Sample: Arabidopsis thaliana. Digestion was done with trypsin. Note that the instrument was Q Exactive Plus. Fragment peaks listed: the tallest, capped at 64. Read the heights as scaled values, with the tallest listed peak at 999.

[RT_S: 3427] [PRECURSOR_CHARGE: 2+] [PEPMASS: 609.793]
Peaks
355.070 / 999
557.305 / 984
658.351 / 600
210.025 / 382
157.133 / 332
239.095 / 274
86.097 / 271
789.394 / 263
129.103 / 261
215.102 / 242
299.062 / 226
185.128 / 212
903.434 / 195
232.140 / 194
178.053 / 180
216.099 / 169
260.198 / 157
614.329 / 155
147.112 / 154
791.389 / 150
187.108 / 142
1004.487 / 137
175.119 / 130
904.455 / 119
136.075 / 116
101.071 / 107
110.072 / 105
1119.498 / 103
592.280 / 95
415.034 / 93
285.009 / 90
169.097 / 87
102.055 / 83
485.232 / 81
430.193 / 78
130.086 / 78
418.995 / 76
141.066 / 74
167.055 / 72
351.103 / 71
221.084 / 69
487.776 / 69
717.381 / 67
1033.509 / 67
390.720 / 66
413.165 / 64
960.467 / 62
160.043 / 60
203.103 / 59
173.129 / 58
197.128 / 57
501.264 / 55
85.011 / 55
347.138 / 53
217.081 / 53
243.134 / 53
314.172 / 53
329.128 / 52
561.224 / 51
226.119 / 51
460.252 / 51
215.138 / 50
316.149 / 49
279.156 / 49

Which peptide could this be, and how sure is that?
VDTNMTPVEGR
Estimated probability: 99%

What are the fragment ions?
m/z 102.055: E immonium
m/z 175.119: y1
m/z 187.108: a2
m/z 215.102: b2
m/z 232.140: y2
m/z 279.156: y5 2+
m/z 316.149: b3
m/z 329.128: internal-TNM-H2O
m/z 347.138: internal-TNM
m/z 413.165: b4-NH3
m/z 430.193: b4
m/z 460.252: y4
m/z 557.305: y5
m/z 658.351: y6
m/z 789.394: y7
m/z 903.434: y8
m/z 1004.487: y9
m/z 1119.498: y10

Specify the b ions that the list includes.
b2, b3 and b4.

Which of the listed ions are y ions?
y1, y2, y4, y5, y6, y7, y8, y9 and y10.

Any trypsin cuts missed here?
No missed cleavages.